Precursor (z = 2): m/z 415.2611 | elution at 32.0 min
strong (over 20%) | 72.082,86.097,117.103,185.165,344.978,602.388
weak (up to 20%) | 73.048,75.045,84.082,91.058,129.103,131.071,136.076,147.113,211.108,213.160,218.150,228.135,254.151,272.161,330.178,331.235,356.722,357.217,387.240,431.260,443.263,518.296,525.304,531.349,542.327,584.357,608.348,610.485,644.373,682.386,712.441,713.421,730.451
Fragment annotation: 72.082 is V immonium, 86.097 is L/I immonium, 602.388 is y6, 228.135 is b2, 218.150 is y2, 129.103 is y1-H2O, 211.108 is b2-NH3, 147.113 is y1, 84.082 is K-NH3 immonium, 331.235 is y3, 713.421 is y7-NH3, 356.722 is y7-H2O++, 254.151 is int(ASL-H2O), 272.161 is int(ASL), 531.349 is y5, 730.451 is y7, 357.217 is y7-NH3++, 712.441 is y7-H2O
Proposed sequence: VQASLLAK
Match probability: 0.99
Monoisotopic mass: 828.5069 Da
Mass error: +0.9 ppm
Share of listed intensity explained: 64%
Backbone bonds with an ion: 6 of 7
Protein: Large ribosomal subunit protein uL4 (PF3D7_0507100, Q8I431)
Species: Plasmodium falciparum
Residues the ladder does not order: S4-L5

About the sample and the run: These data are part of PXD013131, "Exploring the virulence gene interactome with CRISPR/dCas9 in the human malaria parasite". In terms of species, the sample is from Plasmodium falciparum 3D7. Recorded for this sample: strain: 3D7. Proteins were cut into peptides with trypsin. Instrument used: Q Exactive HF-X. Fragmentation used: HCD.